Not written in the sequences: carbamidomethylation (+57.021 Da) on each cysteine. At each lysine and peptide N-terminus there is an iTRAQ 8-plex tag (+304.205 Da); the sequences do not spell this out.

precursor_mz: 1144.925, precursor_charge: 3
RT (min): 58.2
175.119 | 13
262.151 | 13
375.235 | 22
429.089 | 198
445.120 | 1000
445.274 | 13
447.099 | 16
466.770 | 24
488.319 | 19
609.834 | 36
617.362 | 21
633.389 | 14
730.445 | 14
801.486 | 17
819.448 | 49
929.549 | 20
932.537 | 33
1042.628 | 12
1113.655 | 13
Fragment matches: y1 +R = 175.119, y2 +S = 262.151, y3 +L = 375.235, y4 +I = 488.319, y5 +E = 617.362, y6 +L = 730.445, y7 +A = 801.486, y8 +Q = 929.549, y9 +L = 1042.628, y10 +A = 1113.655, b3 +SLQ = 633.389, b5 +AD = 819.448, b6 +I = 932.537
Match: SLQADISQAAQM[+15.9949]INSDPNDALQALEILSR [highly likely, 90%]
Molecular formula: C137[13C]7H242N41[15N]O52S
Share of listed intensity explained: 17%
Backbone bonds with an ion: 13 of 28
From protein: Solute carrier family 25 member 3 (Tmpo, A0A8I6AFR4)
Position in protein: 590-618
Order not shown by the fragments: S1-Q3, A4-D5, S7-D19

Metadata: Source organism: Rattus rattus. Conditions of this sample: material: INS-1E insulinoma cells; strain: INS-1E. Enzyme: trypsin. Instrument and fragmentation method: LTQ Orbitrap Velos, HCD.